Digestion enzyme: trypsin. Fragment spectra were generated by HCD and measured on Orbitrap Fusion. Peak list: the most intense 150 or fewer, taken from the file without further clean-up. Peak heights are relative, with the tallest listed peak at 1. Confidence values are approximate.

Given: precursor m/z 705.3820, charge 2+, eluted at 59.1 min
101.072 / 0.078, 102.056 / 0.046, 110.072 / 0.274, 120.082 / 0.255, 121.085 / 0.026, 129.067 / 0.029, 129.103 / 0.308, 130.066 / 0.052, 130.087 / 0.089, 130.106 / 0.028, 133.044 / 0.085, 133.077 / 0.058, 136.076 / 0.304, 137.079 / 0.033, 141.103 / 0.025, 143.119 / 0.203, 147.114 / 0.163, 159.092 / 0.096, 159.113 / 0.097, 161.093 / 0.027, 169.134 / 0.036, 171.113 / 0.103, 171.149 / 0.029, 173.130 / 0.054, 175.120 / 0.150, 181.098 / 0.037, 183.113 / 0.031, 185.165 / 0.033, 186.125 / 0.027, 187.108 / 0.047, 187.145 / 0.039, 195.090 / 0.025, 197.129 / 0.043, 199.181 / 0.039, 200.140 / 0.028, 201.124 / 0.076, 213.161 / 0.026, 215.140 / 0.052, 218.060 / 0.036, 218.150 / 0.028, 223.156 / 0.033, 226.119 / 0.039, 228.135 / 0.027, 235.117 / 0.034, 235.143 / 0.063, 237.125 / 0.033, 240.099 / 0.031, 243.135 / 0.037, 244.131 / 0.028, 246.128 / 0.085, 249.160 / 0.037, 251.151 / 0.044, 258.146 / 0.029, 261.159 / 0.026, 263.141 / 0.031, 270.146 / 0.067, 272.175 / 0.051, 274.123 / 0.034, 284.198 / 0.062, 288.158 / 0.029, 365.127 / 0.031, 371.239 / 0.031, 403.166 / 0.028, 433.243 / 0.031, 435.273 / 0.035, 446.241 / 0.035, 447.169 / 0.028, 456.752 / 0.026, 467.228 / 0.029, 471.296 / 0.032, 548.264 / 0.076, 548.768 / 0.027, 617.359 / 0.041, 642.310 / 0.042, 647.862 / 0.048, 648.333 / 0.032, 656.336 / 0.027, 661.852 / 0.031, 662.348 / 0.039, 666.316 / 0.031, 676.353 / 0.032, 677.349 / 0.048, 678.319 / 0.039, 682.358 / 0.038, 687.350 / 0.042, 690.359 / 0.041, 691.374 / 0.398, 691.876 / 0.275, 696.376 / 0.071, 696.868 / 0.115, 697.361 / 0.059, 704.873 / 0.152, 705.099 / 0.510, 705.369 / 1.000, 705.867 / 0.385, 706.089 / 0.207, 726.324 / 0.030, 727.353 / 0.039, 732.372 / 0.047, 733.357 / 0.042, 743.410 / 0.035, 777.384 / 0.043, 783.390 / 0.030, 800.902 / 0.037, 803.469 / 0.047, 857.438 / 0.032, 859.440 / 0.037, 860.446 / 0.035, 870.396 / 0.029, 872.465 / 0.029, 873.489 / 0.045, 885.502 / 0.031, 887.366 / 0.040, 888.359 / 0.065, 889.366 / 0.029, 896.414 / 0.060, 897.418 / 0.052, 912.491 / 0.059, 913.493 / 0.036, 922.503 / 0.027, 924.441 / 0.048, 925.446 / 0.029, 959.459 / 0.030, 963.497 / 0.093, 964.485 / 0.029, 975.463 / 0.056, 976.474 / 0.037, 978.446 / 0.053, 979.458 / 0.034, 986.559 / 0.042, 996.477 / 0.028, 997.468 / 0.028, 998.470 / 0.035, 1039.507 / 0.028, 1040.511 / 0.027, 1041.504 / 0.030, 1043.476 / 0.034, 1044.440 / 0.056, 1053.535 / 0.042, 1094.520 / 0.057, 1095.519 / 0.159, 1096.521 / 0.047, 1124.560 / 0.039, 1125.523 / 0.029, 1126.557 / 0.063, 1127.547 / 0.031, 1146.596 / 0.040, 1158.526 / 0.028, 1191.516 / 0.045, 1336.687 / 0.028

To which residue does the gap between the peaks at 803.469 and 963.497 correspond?
The gap is 160.028, which matches cysteine (C) with carbamidomethylation, residue mass 160.031.

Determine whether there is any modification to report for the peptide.
Yes, it has carbamidomethylation on C5.

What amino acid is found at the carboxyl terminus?
Lysine, K.

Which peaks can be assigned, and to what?
y1 (147.114), y2 (261.159), y4 (433.243), y6 (617.359), y8 (803.469), y9 (963.497), y10 (1126.557), b2 (171.113), b3 (284.198), y1-18 (129.103), y1-17 (130.087), y2-17 (244.131), a2 (143.119), parent-18^2 (696.376), parent-17^2 (696.868), int. SVA (258.146), C(cam) immonium (133.044), Y immonium (136.076), y1-18+i (130.106), Y immonium+i (137.079)

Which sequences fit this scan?
GILYC[Carbamidomethyl]SVALATNK (confidence 99%)